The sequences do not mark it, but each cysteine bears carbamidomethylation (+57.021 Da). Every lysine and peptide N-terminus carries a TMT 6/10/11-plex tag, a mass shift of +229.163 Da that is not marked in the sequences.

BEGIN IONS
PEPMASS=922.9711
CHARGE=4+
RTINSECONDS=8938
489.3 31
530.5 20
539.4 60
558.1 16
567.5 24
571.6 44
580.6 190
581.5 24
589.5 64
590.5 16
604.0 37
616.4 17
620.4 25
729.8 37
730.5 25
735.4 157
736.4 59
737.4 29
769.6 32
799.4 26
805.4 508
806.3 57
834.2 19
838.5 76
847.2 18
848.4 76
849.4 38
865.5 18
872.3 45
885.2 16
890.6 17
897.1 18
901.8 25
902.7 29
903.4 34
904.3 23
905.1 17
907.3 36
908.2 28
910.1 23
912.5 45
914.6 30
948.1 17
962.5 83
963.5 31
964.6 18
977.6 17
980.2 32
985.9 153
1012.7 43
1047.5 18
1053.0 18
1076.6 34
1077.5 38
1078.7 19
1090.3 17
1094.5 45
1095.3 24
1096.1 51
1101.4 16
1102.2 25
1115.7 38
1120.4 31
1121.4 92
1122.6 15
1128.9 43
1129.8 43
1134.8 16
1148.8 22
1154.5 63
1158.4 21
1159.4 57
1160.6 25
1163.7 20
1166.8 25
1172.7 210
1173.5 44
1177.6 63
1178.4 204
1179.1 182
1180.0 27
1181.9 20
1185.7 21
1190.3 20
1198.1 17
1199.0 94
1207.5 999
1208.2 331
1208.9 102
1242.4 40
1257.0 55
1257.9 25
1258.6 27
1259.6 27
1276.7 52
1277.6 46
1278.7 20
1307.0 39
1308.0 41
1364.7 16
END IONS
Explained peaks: {"y7": 1077.5, "y16++": 1207.5, "y16+++": 805.4, "y21+++": 985.9, "b2": 489.3, "b3": 620.4, "b4": 735.4, "b5": 848.4, "b6": 962.5, "b9": 1276.7, "b24+++": 1172.7, "b9-H2O": 1258.6, "b4 iso1": 736.4, "b5 iso1": 849.4, "b6 iso1": 963.5, "y7 iso1": 1078.7, "b9 iso1": 1277.6}
Peptide call: VCMDLNNTVPEYKETTEESVKETER (confident, 99%)
PTMs: only the fixed ones | Monoisotopic mass: 3687.8580 Da | Error: -0.7 ppm | Matched intensity: 42% | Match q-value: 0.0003 | From protein: Guanine deaminase (Gda, Q9WTT6)

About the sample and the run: In terms of species, the sample is from Rattus norvegicus. Sample details: strain: Han Wistar (RjHan:WI); time: 12 weeks on diet; diet: CDAA and CSAA animals mixed in one TMT plex. For digestion, trypsin was used. Run on Orbitrap Fusion Lumos, fragmented with CID. Fragment masses are of low resolution, good to about 0.5 m/z.